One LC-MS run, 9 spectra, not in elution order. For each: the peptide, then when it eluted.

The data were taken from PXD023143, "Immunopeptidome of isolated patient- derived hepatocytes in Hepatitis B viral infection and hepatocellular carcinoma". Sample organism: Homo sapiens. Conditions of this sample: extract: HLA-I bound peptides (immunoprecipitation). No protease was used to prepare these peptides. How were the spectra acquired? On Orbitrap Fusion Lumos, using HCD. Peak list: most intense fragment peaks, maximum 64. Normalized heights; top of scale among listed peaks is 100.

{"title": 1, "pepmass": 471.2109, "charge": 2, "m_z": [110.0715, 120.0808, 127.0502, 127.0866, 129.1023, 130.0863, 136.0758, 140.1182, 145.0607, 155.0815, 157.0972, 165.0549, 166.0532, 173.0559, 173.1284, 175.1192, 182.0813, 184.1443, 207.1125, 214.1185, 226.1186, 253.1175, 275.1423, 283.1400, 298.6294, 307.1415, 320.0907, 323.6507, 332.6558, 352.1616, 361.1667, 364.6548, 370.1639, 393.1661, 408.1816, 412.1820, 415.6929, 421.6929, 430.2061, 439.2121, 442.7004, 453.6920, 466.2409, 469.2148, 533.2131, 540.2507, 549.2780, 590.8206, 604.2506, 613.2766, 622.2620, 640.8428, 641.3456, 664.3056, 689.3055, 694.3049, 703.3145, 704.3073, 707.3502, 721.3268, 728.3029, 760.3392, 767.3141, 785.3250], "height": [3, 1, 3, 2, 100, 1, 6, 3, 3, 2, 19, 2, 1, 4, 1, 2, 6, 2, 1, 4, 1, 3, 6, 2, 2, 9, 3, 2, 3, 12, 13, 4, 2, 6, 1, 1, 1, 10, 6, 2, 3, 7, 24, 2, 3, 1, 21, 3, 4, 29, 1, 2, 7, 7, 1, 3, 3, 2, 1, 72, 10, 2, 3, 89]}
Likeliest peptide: GVGDM(ox)GRAY
Match confidence: 99%
Peak identities:
129.10 → a2
136.08 → immonium Y
145.06 → internal-GD-CO
157.10 → b2
173.06 → internal-GD
182.08 → y1
214.12 → b3
253.12 → y2
275.14 → y5-CH4SO++
298.63 → y5-NH3++
307.14 → y5++
320.09 → internal-GDM(ox)
332.66 → y6-CH4SO++
361.17 → y7-CH4SO++
364.65 → y6++
393.17 → y7++
412.18 → b5-CH4SO
439.21 → parent-CH4SO++
442.70 → y8++
466.24 → y4
549.28 → y5-CH4SO
613.28 → y5
664.31 → y6-CH4SO
689.31 → b7
721.33 → y7-CH4SO
728.30 → y6
760.34 → b8
767.31 → y7-H2O
785.33 → y7
RT (min): 29.3

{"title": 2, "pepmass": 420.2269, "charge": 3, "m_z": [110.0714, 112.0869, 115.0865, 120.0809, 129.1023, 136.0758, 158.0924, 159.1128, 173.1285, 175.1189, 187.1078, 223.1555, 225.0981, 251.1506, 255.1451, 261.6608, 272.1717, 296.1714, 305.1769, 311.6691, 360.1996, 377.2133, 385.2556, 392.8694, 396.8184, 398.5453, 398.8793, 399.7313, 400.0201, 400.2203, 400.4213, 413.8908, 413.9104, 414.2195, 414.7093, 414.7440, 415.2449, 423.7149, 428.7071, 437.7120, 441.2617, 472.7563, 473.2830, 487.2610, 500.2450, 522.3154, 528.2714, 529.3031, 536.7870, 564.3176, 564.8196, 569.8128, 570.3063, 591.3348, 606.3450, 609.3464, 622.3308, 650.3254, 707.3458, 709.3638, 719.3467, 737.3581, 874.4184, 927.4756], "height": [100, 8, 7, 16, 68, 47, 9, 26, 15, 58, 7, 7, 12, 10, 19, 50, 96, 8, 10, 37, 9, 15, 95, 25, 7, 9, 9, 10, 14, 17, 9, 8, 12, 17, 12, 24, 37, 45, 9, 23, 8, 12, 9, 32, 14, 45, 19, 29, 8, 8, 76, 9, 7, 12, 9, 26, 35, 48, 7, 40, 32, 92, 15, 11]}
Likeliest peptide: SVRSGYSHLPR
Match confidence: 99%
Peak identities:
110.07 → immonium H
112.09 → immonium R-NH3
136.08 → immonium Y
158.09 → y1-NH3
159.11 → a2
175.12 → y1
187.11 → b2
223.16 → internal-HL-CO
225.10 → internal-SH
251.15 → internal-HL
255.15 → y2-NH3
261.66 → y4++
272.17 → y2
296.17 → y5-H2O++
305.18 → y5++
385.26 → y3
414.22 → parent-H2O+++
428.71 → b8-H2O++
437.71 → b8++
487.26 → b5
522.32 → y4
528.27 → y9-NH3++
536.79 → y9++
591.33 → y5-H2O
609.35 → y5
622.33 → a6
650.33 → b6
709.36 → a7
719.35 → b7-H2O
737.36 → b7
874.42 → b8
RT (min): 28.3

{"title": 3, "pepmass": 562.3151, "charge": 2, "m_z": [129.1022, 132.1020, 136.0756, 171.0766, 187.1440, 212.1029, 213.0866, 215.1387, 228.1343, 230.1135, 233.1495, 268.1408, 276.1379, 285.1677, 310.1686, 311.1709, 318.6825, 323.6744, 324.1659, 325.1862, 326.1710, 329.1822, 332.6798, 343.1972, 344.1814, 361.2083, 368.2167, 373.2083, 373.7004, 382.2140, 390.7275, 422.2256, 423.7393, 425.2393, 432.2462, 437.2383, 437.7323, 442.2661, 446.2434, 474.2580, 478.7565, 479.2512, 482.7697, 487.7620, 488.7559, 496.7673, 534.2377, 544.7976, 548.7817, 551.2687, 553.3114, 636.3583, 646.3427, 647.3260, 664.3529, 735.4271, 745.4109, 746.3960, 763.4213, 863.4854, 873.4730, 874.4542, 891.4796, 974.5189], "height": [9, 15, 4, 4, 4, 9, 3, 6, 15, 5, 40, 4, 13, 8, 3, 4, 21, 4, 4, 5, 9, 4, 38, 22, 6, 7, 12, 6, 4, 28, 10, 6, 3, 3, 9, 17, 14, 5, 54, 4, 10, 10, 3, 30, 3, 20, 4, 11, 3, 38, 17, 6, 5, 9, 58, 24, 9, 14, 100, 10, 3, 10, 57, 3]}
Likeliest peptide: QRHEIVQTL
Match confidence: 99%
Peak identities:
132.10 → y1
212.10 → internal-QT-H2O
215.14 → y2-H2O
228.13 → internal-VQ
230.11 → internal-QT
233.15 → y2
268.14 → b2-NH3
276.14 → b4++
285.17 → b2
311.17 → internal-VQT-H2O
323.67 → b5-H2O++
324.17 → b5-NH3++
329.18 → internal-VQT
332.68 → b5++
343.20 → y3-H2O
344.18 → y3-NH3
361.21 → y3
373.21 → b6-H2O++
373.70 → b6-NH3++
382.21 → b6++
422.23 → b3
437.24 → b7-H2O++
437.73 → b7-NH3++
442.27 → y4-H2O
446.24 → b7++
487.76 → b8-H2O++
496.77 → b8++
534.24 → b4-NH3
551.27 → b4
553.31 → parent-H2O++
636.36 → a5
646.34 → b5-H2O
647.33 → b5-NH3
664.35 → b5
735.43 → a6
745.41 → b6-H2O
746.40 → b6-NH3
763.42 → b6
863.49 → a7
873.47 → b7-H2O
874.45 → b7-NH3
891.48 → b7
974.52 → b8-H2O
RT (min): 38.7

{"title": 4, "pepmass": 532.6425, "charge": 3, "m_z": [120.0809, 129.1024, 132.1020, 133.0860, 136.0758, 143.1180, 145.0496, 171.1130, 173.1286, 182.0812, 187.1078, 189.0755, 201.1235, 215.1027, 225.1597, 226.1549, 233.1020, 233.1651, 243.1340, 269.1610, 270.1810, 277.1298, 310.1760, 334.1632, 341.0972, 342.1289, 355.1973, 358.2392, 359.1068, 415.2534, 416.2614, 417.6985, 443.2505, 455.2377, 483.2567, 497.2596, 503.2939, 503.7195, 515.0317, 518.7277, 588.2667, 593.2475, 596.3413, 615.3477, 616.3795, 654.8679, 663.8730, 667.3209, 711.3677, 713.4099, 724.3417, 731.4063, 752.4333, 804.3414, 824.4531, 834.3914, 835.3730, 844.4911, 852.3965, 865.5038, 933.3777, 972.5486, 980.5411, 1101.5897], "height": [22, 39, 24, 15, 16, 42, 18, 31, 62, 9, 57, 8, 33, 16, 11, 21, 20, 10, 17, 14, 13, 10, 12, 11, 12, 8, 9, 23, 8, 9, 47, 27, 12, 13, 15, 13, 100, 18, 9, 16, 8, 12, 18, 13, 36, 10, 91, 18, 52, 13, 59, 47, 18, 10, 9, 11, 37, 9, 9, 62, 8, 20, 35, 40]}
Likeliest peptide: GLVPKEGALDLSGLRA
Match confidence: 99%
Peak identities:
143.12 → a2
171.11 → b2
173.13 → internal-LS-CO
201.12 → internal-LS
226.15 → internal-PK
270.18 → b3
355.20 → internal-PKE
416.26 → y4
483.26 → internal-PKEGA
503.29 → y5
596.34 → internal-PKEGAL
615.35 → y12++
616.38 → y6
654.87 → y13-H2O++
663.87 → y13++
713.41 → y14++
731.41 → y7
752.43 → b8
844.49 → y8
972.55 → y10
980.54 → b10
1101.59 → y11
RT (min): 66.6

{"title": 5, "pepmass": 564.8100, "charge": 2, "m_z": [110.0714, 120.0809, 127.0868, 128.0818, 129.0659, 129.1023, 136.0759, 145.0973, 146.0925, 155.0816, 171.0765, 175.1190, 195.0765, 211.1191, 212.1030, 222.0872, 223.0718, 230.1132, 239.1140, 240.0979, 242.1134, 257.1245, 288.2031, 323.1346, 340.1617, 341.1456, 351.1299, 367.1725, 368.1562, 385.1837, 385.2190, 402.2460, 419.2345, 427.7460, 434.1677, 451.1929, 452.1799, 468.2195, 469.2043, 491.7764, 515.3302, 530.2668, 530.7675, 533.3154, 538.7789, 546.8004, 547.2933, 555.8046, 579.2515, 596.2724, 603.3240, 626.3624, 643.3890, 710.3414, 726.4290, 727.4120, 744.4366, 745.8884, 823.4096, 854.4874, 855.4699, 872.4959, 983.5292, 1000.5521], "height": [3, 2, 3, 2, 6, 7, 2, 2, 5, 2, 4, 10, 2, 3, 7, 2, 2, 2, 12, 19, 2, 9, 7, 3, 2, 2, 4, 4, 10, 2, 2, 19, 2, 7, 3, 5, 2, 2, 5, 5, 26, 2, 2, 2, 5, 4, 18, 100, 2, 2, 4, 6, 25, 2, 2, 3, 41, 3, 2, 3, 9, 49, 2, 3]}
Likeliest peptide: QQQTQLNLR
Match confidence: 99%
Peak identities:
175.12 → y1
212.10 → internal-QT-H2O
230.11 → internal-QT
239.11 → b2-H2O
240.10 → b2-NH3
257.12 → b2
288.20 → y2
367.17 → b3-H2O
368.16 → b3-NH3
385.18 → b3
385.22 → y3-NH3
402.25 → y3
427.75 → y7-H2O++
468.22 → b4-H2O
469.20 → b4-NH3
491.78 → y8-H2O++
515.33 → y4
555.80 → parent-H2O++
626.36 → y5-NH3
643.39 → y5
710.34 → b6-NH3
726.43 → y6-H2O
727.41 → y6-NH3
744.44 → y6
823.41 → b7-H2O
854.49 → y7-H2O
855.47 → y7-NH3
872.50 → y7
983.53 → y8-NH3
1000.55 → y8
RT (min): 37.6

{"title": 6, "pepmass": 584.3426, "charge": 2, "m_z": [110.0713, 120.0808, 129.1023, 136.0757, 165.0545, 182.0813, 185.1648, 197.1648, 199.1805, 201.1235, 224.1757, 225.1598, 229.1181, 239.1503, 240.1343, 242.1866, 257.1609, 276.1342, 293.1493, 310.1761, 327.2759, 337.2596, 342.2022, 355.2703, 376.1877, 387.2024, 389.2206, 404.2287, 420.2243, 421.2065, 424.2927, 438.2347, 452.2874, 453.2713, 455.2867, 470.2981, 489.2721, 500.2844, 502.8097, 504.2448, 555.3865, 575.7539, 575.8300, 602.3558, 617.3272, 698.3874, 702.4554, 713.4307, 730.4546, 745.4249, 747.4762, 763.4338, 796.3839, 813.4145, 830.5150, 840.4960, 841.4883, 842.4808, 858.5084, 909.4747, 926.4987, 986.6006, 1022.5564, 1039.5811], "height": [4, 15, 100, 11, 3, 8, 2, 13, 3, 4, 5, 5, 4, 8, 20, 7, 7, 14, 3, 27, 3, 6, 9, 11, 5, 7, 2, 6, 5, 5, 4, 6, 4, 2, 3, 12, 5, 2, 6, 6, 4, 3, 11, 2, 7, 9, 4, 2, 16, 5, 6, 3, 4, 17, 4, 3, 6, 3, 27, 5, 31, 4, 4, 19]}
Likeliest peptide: KLIDIFQKY
Match confidence: 99%
Peak identities:
120.08 → immonium F
136.08 → immonium Y
182.08 → y1
201.12 → internal-ID-CO
224.18 → b2-H2O
225.16 → b2-NH3
229.12 → internal-ID
242.19 → b2
257.16 → internal-QK
276.13 → internal-FQ
293.15 → y2-NH3
310.18 → y2
327.28 → a3
337.26 → b3-H2O
342.20 → internal-LID
355.27 → b3
376.19 → internal-DIF
389.22 → internal-IFQ
404.23 → internal-FQK
420.22 → y3-H2O
421.21 → y3-NH3
438.23 → y3
452.29 → b4-H2O
453.27 → b4-NH3
455.29 → internal-LIDI
470.30 → b4
489.27 → internal-IDIF
504.24 → internal-DIFQ
575.83 → parent-NH3++
698.39 → y5
702.46 → a6
730.45 → b6
796.38 → y6-NH3
813.41 → y6
830.52 → a7
840.50 → b7-H2O
841.49 → b7-NH3
858.51 → b7
909.47 → y7-NH3
926.50 → y7
986.60 → b8
1022.56 → y8-NH3
1039.58 → y8
RT (min): 67.7

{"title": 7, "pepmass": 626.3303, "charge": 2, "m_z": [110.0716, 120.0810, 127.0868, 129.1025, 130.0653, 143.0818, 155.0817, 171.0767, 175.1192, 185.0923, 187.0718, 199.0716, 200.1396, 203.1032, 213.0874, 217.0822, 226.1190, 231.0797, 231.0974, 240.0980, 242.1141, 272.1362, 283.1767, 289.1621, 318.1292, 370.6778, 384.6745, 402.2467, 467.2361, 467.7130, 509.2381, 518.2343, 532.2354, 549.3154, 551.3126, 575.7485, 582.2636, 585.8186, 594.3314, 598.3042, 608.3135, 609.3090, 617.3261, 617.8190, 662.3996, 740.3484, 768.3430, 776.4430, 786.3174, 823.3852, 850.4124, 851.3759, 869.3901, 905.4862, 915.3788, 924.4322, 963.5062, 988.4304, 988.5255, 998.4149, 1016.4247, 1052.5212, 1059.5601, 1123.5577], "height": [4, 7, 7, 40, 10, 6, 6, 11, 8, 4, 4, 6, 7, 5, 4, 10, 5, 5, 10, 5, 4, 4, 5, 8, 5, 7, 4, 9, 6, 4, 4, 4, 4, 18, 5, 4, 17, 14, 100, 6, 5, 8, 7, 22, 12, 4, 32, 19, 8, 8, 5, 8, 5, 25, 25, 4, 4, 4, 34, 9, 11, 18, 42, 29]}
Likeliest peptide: KAM(ox)ENLFINR
Match confidence: 99%
Peak identities:
120.08 → immonium F
175.12 → y1
200.14 → b2
272.14 → y2-NH3
283.18 → b3-CH4SO
289.16 → y2
402.25 → y3
549.32 → y4
594.33 → parent-CH4SO++
617.33 → parent-H2O++
617.82 → parent-NH3++
662.40 → y5
776.44 → y6
850.41 → b7
905.49 → y7
963.51 → b8
988.53 → y8-CH4SO
1052.52 → y8
1059.56 → y9-CH4SO
1123.56 → y9
RT (min): 43.5

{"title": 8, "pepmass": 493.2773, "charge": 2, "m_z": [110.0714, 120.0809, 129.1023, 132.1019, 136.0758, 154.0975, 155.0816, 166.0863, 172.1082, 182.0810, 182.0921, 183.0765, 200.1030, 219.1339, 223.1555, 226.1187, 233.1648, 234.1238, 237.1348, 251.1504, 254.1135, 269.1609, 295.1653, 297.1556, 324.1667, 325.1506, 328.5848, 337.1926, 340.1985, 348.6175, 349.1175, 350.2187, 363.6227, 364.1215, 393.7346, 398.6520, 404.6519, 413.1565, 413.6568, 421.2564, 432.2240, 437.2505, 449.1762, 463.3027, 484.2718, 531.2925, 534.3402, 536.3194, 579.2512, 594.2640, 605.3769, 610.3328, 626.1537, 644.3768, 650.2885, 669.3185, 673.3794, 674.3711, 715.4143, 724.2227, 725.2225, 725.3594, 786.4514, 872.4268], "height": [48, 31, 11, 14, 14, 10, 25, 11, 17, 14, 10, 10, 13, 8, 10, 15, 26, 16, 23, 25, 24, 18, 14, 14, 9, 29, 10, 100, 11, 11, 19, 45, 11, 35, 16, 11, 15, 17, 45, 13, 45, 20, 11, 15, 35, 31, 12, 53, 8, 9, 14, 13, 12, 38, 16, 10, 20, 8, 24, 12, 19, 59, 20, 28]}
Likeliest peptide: QAAALVHIY
Match confidence: 99%
Peak identities:
110.07 → immonium H
136.08 → immonium Y
172.11 → a2
182.08 → y1
182.09 → b2-H2O
183.08 → b2-NH3
200.10 → b2
223.16 → internal-HI-CO
237.13 → internal-VH
251.15 → internal-HI
254.11 → b3-NH3
295.17 → y2
324.17 → b4-H2O
325.15 → b4-NH3
337.19 → b7-H2O++
350.22 → internal-LVH
421.26 → internal-ALVH
432.22 → y3
437.25 → b5-H2O
463.30 → internal-LVHI
484.27 → parent-H2O++
531.29 → y4
536.32 → b6-H2O
644.38 → y5
673.38 → b7-H2O
715.41 → y6
786.45 → y7
Probable second peptide in the scan: IFDGNVAHI, charge 2, m/z 493.26; its peaks: y1 132.10, y2 269.16, y3 340.20, y6 610.33, y7 725.36, y8 872.43
RT (min): 58.5

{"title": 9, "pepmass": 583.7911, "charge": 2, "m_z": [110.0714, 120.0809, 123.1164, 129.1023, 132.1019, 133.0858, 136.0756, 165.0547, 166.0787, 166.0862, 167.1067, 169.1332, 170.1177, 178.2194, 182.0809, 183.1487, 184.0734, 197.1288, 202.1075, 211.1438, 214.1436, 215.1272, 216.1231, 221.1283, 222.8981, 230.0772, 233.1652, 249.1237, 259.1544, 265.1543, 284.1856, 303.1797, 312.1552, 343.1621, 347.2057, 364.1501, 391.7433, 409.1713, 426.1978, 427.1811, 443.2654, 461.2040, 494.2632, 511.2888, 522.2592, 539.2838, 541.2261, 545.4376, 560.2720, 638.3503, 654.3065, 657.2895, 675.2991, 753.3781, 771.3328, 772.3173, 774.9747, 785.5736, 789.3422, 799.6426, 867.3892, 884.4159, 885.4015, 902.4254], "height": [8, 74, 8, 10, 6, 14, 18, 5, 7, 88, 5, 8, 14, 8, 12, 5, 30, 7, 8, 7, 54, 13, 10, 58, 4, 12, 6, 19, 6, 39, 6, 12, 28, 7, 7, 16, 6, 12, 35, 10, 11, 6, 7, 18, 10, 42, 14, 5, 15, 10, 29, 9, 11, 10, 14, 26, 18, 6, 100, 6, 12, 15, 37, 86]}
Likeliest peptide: TFDPVDNIVF
Match confidence: 99%
Peak identities:
120.08 → immonium F
166.09 → y1
169.13 → internal-PV-CO
197.13 → internal-PV
221.13 → a2
230.08 → internal-DN
249.12 → b2
265.15 → y2
312.16 → internal-DPV
343.16 → internal-DNI
364.15 → b3
426.20 → internal-PVDN
427.18 → internal-DPVD
461.20 → b4
539.28 → internal-PVDNI
560.27 → b5
638.35 → internal-PVDNIV
657.29 → b6-H2O
675.30 → b6
771.33 → b7-H2O
772.32 → b7-NH3
789.34 → b7
884.42 → b8-H2O
885.40 → b8-NH3
902.43 → b8
RT (min): 91.7